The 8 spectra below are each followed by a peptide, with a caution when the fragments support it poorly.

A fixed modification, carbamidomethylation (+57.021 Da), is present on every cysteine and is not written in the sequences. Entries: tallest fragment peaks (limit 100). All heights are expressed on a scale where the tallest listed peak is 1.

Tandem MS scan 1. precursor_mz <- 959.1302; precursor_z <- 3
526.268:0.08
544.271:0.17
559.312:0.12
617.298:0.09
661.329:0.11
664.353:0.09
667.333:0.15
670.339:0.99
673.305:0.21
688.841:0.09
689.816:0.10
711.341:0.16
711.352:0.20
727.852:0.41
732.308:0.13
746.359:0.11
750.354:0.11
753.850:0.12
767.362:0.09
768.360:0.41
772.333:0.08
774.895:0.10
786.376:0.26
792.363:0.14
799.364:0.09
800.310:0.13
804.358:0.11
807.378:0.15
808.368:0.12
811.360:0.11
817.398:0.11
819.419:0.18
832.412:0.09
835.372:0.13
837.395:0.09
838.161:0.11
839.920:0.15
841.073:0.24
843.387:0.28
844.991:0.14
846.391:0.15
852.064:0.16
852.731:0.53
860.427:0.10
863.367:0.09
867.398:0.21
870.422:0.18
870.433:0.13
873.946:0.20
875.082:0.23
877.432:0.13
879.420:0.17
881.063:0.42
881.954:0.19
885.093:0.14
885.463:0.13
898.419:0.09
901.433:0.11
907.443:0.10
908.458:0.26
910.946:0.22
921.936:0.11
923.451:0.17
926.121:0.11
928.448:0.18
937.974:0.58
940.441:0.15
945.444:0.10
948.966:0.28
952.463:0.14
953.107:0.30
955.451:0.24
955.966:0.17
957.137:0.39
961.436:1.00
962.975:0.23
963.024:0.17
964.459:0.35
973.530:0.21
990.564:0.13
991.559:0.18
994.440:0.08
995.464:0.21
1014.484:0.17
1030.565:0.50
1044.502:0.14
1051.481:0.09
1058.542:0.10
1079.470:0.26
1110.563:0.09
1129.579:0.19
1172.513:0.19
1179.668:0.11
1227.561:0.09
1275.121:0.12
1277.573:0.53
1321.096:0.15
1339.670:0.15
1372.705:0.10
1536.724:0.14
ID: VKGLIEEMASAYEDPK[+100.0160]EVIEFYSK (very low)
Peak annotations:
| m/z | ion |
|---|---|
| 544.27 | y4 |
| 673.31 | y5 |
| 885.46 | y7 |
| 1339.67 | y10 |
| 670.34 | y10^2+ |
| 727.85 | y11^2+ |
| 792.36 | y12^2+ |
| 1058.54 | b10 |
| 1129.58 | b11 |
| 711.35 | b13^2+ |
| 1536.72 | b14 |
| 817.40 | b15^2+ |
| 526.27 | y4-18 |
| 661.33 | y10-18^2+ |
| 808.37 | b15-18^2+ |

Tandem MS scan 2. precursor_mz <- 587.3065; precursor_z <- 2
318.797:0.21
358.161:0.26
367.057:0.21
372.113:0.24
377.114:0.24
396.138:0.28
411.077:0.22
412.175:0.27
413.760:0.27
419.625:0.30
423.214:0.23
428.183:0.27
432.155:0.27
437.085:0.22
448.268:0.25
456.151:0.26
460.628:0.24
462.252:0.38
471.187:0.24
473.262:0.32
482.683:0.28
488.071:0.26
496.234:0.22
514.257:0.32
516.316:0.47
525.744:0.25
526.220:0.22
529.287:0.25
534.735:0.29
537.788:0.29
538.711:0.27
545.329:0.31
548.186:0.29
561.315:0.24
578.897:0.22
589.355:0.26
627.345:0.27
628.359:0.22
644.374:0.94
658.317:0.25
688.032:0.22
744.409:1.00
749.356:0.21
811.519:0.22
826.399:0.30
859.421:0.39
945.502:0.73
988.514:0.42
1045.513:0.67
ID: unidentified

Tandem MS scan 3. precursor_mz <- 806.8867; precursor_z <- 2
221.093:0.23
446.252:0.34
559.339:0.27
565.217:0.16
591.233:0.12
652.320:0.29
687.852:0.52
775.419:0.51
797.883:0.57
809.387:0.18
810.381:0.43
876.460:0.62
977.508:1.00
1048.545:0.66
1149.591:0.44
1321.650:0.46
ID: GYAGDTATTSEIK[+100.0160]AK (fairly high)
Peak annotations:
| m/z | ion |
|---|---|
| 446.25 | y3 |
| 559.34 | y4 |
| 775.42 | y6 |
| 876.46 | y7 |
| 977.51 | y8 |
| 1048.55 | y9 |
| 1149.59 | y10 |
| 1321.65 | y12 |
| 221.09 | b2 |
| 565.22 | b6 |
| 652.32 | y12-18^2+ |
| 687.85 | y13-18^2+ |
| 797.88 | p-18^2+ |

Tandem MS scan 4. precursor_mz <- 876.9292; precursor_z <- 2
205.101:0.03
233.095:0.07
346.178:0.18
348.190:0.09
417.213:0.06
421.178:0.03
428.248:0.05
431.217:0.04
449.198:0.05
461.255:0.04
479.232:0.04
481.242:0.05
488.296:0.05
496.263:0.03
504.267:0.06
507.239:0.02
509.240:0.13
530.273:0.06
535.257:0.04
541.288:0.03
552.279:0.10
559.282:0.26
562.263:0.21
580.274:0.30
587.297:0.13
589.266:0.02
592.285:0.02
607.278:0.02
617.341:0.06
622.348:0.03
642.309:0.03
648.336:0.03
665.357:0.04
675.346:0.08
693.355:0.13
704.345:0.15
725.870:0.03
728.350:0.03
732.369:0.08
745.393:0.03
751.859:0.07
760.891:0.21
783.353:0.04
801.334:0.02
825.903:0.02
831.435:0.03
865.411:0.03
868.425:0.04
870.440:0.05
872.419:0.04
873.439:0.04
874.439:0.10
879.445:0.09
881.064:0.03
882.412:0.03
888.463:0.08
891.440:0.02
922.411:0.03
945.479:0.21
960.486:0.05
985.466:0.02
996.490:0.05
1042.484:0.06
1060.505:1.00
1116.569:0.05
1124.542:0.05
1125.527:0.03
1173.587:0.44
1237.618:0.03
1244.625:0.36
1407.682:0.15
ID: TMLYAIN[+0.9840]GGVDEK[+100.0160]LK (medium)
Peak annotations:
| m/z | ion |
|---|---|
| 488.30 | y3 |
| 617.34 | y4 |
| 732.37 | y5 |
| 831.44 | y6 |
| 888.46 | y7 |
| 945.48 | y8 |
| 1060.51 | y9 |
| 1173.59 | y10 |
| 587.30 | y10^2+ |
| 1244.63 | y11 |
| 1407.68 | y12 |
| 704.35 | y12^2+ |
| 760.89 | y13^2+ |
| 233.10 | b2 |
| 346.18 | b3 |
| 509.24 | b4 |
| 580.27 | b5 |
| 693.36 | b6 |
| 865.41 | b8 |
| 922.41 | b9 |
| 870.44 | y7-18 |
| 1042.48 | y9-18 |
| 562.26 | b5-18 |
| 675.35 | b6-18 |
| 205.10 | a2 |
| 481.24 | a4 |
| 552.28 | a5 |
| 868.43 | p-17^2+ |
| 348.19 | int LYA |

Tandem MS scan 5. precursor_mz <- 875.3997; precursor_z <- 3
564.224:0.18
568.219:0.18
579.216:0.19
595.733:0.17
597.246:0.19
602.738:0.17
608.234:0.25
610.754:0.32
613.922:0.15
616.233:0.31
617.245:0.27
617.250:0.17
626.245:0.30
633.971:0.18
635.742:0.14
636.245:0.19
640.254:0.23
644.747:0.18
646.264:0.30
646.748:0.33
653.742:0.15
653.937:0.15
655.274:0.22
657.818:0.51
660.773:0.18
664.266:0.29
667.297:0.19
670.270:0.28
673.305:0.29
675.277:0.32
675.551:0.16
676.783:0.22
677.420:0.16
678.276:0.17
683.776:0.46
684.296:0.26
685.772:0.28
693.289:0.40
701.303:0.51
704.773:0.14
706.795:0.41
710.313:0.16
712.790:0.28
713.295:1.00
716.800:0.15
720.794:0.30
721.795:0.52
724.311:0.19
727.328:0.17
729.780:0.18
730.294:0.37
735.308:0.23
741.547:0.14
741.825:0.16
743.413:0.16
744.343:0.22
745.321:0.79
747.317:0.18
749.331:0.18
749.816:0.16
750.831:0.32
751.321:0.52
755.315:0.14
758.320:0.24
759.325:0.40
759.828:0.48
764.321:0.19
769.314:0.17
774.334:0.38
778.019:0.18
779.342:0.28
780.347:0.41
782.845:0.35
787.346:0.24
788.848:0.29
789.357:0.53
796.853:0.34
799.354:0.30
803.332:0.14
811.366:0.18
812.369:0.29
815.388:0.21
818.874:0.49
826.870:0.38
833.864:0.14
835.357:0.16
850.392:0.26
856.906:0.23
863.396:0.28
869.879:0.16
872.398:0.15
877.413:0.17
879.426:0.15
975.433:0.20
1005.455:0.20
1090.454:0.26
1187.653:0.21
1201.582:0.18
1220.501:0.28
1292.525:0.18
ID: AAGYELGK[+100.0160]DITLAMDCAASEFYK (very low)
Peak annotations:
| m/z | ion |
|---|---|
| 744.34 | y6 |
| 815.39 | y7 |
| 975.43 | y8 |
| 1090.45 | y9 |
| 1292.53 | y11 |
| 1005.46 | b9 |
| 727.33 | y6-17 |
| 602.74 | y10-17^2+ |
| 745.32 | y13-17^2+ |
| 872.40 | b8-18 |
| 1201.58 | b11-18 |

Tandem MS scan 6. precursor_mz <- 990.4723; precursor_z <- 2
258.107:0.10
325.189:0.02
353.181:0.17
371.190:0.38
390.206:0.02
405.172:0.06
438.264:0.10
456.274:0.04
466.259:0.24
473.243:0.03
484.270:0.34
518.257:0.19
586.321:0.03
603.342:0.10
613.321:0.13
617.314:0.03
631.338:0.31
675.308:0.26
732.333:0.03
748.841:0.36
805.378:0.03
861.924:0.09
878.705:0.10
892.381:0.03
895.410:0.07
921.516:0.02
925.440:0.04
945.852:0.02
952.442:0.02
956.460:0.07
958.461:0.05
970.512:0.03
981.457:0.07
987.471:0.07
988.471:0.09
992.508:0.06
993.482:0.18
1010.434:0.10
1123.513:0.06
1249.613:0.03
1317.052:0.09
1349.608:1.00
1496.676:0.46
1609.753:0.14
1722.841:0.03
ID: EQIIFPEIDYDK[+100.0160]VDR (medium)
Peak annotations:
| m/z | ion |
|---|---|
| 617.31 | y4 |
| 895.41 | y6 |
| 1010.43 | y7 |
| 1123.51 | y8 |
| 1349.61 | y10 |
| 675.31 | y10^2+ |
| 1496.68 | y11 |
| 748.84 | y11^2+ |
| 1609.75 | y12 |
| 805.38 | y12^2+ |
| 1722.84 | y13 |
| 861.92 | y13^2+ |
| 258.11 | b2 |
| 371.19 | b3 |
| 484.27 | b4 |
| 631.34 | b5 |
| 970.51 | b8 |
| 353.18 | b3-18 |
| 466.26 | b4-18 |
| 613.32 | b5-18 |
| 456.27 | a4 |
| 603.34 | a5 |
| 981.46 | p-18^2+ |

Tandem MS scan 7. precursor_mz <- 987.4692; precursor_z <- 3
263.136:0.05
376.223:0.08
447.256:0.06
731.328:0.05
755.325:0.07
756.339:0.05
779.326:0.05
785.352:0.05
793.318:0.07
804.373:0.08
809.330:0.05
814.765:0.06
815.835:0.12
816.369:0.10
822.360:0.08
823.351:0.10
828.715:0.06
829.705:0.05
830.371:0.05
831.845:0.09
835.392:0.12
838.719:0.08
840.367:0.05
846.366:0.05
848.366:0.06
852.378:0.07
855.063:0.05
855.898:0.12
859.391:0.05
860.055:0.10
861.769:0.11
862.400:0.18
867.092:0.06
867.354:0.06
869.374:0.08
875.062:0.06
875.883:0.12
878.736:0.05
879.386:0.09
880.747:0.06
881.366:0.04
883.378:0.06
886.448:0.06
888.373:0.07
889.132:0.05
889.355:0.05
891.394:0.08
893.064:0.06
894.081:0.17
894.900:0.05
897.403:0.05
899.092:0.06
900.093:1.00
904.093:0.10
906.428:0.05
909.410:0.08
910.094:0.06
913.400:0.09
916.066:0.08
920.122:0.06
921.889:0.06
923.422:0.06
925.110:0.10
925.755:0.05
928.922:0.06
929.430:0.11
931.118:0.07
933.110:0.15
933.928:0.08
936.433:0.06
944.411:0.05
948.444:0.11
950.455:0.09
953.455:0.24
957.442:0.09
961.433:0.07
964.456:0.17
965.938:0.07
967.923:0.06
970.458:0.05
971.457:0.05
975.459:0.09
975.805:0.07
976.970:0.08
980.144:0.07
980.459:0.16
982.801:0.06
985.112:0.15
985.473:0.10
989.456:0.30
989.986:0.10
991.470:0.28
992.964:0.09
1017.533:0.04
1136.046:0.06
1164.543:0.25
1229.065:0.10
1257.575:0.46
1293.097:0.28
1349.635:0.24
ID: YVLAGEGNKAFTSEEFTHFLEELTK[+100.0160] (very low)
Peak annotations:
| m/z | ion |
|---|---|
| 1164.54 | y19^2+ |
| 1229.07 | y20^2+ |
| 1257.58 | y21^2+ |
| 1293.10 | y22^2+ |
| 862.40 | y22^3+ |
| 1349.64 | y23^2+ |
| 900.09 | y23^3+ |
| 933.11 | y24^3+ |
| 263.14 | b2 |
| 376.22 | b3 |
| 447.26 | b4 |
| 897.40 | y14-17^2+ |

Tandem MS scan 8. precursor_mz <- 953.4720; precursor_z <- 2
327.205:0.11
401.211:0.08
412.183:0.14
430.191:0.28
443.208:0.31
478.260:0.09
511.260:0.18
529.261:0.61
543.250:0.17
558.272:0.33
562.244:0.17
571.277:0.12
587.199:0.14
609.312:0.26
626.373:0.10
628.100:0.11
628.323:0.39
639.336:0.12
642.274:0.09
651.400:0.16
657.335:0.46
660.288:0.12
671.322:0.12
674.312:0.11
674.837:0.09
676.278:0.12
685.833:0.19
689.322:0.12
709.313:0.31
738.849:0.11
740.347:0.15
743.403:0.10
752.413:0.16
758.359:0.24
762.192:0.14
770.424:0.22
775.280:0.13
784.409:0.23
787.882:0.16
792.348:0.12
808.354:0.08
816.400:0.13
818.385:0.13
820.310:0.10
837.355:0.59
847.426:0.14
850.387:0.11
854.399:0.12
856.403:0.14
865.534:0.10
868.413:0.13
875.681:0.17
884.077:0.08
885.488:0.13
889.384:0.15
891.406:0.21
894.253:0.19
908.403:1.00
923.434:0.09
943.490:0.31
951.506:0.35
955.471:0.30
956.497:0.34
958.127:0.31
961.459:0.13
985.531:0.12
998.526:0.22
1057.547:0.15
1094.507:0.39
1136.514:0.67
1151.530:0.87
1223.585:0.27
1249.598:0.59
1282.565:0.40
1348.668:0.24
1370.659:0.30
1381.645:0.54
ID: ITDVEVLK[+100.0160]AQFEEER (low)
Peak annotations:
| m/z | ion |
|---|---|
| 562.24 | y4 |
| 709.31 | y5 |
| 908.40 | y7 |
| 1136.51 | y8 |
| 1249.60 | y9 |
| 1348.67 | y10 |
| 674.84 | y10^2+ |
| 558.27 | b5 |
| 657.34 | b6 |
| 770.42 | b7 |
| 998.53 | b8 |
| 639.34 | b6-18 |
| 752.41 | b7-18 |
| 443.21 | int DVEV |

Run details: The twelve runs share the code Eco41 and fall into three coded groups (A, C, D), four runs each. Enzyme used for proteolysis: trypsin.